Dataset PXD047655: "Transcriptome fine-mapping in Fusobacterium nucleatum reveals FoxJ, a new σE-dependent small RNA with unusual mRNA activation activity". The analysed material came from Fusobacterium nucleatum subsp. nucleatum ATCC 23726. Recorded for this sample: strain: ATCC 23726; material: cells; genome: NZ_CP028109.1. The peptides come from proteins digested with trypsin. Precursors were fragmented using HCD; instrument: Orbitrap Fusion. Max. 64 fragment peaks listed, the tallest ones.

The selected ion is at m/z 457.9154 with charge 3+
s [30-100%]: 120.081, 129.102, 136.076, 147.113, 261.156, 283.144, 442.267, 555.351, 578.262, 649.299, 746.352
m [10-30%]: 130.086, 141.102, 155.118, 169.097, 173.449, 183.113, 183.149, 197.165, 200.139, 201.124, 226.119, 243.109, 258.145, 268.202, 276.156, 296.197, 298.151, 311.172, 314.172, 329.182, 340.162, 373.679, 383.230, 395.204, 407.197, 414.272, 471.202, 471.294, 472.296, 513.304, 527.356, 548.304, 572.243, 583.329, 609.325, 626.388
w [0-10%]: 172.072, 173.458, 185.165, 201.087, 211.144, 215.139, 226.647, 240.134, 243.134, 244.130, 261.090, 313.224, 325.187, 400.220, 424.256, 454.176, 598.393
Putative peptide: KAELLAPAGNMEK (prob. 99%)
Formula: C59H102N16O19S; Theoretical neutral mass: 1370.7228 Da; Error: +1.2 ppm; Share of listed intensity explained: 52%; Bonds covered: 10 of 12; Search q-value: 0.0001; Measured neutral mass: 1370.724 Da; Residues the ladder does not order: K1-A2, G9-N10
Fragment matches: {"129.102": "y1-H2O", "130.086": "y1-NH3", "147.113": "y1", "183.113": "b2-NH3", "200.139": "b2", "226.119": "internal PAG", "240.134": "internal APA", "243.109": "internal AGN", "258.145": "y2-H2O", "276.156": "y2", "311.172": "b3-H2O", "314.172": "internal AEL", "329.182": "b3", "340.162": "internal PAGN", "373.679": "y7²⁺", "407.197": "y3", "414.272": "a4", "424.256": "b4-H2O", "442.267": "b4", "471.202": "internal PAGNM", "527.356": "a5", "555.351": "b5", "578.262": "y5", "598.393": "a6", "626.388": "b6", "649.299": "y6", "746.352": "y7"}